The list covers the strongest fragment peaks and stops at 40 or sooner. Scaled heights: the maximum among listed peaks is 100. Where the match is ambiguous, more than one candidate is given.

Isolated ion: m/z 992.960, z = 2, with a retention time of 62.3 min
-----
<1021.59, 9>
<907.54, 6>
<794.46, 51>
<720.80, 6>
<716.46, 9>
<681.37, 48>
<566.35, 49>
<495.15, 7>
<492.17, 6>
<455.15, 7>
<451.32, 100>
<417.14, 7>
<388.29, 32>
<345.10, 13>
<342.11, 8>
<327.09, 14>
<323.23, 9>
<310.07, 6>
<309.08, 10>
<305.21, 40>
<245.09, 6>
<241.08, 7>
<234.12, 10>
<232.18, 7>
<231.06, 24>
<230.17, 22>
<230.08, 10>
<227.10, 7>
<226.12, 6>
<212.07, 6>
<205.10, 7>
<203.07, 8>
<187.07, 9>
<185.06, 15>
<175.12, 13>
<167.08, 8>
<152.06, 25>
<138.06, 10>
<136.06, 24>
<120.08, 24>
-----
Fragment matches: 451.32 -> y1 +K(tmtpro), 566.35 -> y2 +D, 681.37 -> y3 +D, 794.46 -> y4 +L, 907.54 -> y5 +I, 1021.59 -> y7 +GG, 231.06 -> b2 +DD, 345.10 -> b3 +N, 492.17 -> b4 +F, 327.09 -> b3-H2O, 203.07 -> a2, 187.07 -> internal GE, 205.10 -> internal FG, 230.08 -> internal DN, 120.08 -> imm F, 305.21 -> cleaved tag
Matches:
1) DDNFGEGNDGGILDDK(tmtpro) - 99%
Calculated mass: 1983.8982 Da
Explained intensity: 61%
From protein: Double-strand-break repair protein rad21 homolog (Rad21, Q61550)
Protein's organism: Mus musculus
Measured neutral mass: 1983.905 Da

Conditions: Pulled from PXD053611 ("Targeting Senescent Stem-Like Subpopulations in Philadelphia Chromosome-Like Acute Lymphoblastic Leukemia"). Taxon: Mus musculus. Sample conditions: run type: fraction series; material: leukemia cells from xenograft; health: CRLF2-rearranged Ph-like B-cell acute lymphoblastic leukemia; treatment: ruxolitinib in vivo; extract: TiO2 phosphopeptide enrichment; mixed channels: ruxolitinib 0, 3, 7, 28, 56 days in two xenograft models; fraction: 6. The proteins had been digested by trypsin. The spectra come from Q Exactive HF, and fragmentation was by HCD.